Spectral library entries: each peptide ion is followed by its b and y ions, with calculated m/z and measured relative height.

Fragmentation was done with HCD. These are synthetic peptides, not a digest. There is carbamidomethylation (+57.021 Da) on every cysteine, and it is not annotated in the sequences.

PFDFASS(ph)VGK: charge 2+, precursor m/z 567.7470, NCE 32
(147.1128,350)(y1+) (204.1343,320)(y2+) (245.1284,709)(b2+) (303.2027,240)(y3+) (360.1554,999)(b3+) (507.2238,160)(b4+)
(557.2331,60)(y5+) (578.2609,180)(b5+) (628.2702,160)(y6+) (890.3655,370)(y8+) (1037.4340,220)(y9+)

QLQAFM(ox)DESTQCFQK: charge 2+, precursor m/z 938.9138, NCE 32
(147.1128,259)(y1+) (242.1499,629)(b2+) (275.1714,259)(y2+) (370.2085,647)(b3+) (422.2398,444)(y3+) (441.2456,240)(b4+)
(582.2704,555)(y4+) (710.3290,259)(y5+) (811.3767,259)(y6+) (898.4088,999)(y7+) (1027.4513,481)(y8+) (1142.4783,684)(y9+)
(1289.5137,518)(y10+) (1436.5820,370)(y11+) (1507.6191,370)(y12+)

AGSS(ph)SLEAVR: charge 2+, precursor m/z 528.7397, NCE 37
(129.0659,250)(b2+) (175.1190,320)(y1+) (216.0979,70)(b3+) (274.1874,100)(y2+) (294.1792,30)(y5++) (345.2245,470)(y3+)
(474.2671,999)(y4+) (587.3511,500)(y5+) (674.3832,360)(y6+) (841.3815,30)(y7+)

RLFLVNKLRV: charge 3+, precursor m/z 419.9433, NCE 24
(118.0863,20)(y1+) (258.1868,50)(y4++) (265.6761,30)(b4++) (270.1924,20)(b2+) (274.1874,40)(y2+) (315.2103,200)(b5++)
(364.7425,80)(y6++) (417.2609,300)(b3+) (421.2845,20)(y7++) (492.8213,10)(b8++) (515.3664,240)(y4+) (530.3449,919)(b4+)
(551.3608,10)(y9++) (629.4133,999)(b5+) (728.4777,70)(y6+) (743.4563,120)(b6+)

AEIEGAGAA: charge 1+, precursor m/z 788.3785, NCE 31
(161.0921,100)(y2+) (201.0870,999)(b2+) (218.1135,240)(y3+) (314.1711,529)(b3+) (346.1721,280)(y5+) (443.2137,160)(b4+)
(475.2147,140)(y6+) (500.2351,230)(b5+) (571.2722,140)(b6+) (588.2988,110)(y7+) (628.2937,310)(b7+) (699.3308,170)(b8+)

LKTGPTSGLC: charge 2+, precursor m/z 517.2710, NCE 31
(179.0485,999)(y1+) (242.1863,130)(b2+) (292.1326,100)(y2+) (343.2340,30)(b3+) (349.1540,40)(y3+) (371.7083,10)(b8++)
(400.2554,20)(b4+) (428.2504,20)(b9++) (436.1860,60)(y4+) (537.2337,10)(y5+) (598.3559,30)(b6+) (634.2865,90)(y6+)
(685.3879,40)(b7+) (691.3079,40)(y7+) (742.4094,150)(b8+) (792.3557,150)(y8+) (855.4935,260)(b9+) (920.4506,70)(y9+)

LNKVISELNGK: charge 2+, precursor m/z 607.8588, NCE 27
(147.1128,50)(y1+) (204.1343,90)(y2+) (228.1343,30)(b2+) (318.1772,100)(y3+) (356.2292,280)(b3+) (431.2613,80)(y4+)
(455.2976,260)(b4+) (494.2953,30)(y9++) (551.3168,380)(y10++) (560.3038,60)(y5+) (568.3817,110)(b5+) (647.3359,350)(y6+)
(760.4199,480)(y7+) (784.4564,40)(b7+) (859.4883,999)(y8+) (897.5404,60)(b8+) (987.5833,10)(y9+) (1011.5833,30)(b9+)
(1068.6047,10)(b10+) (1101.6262,70)(y10+)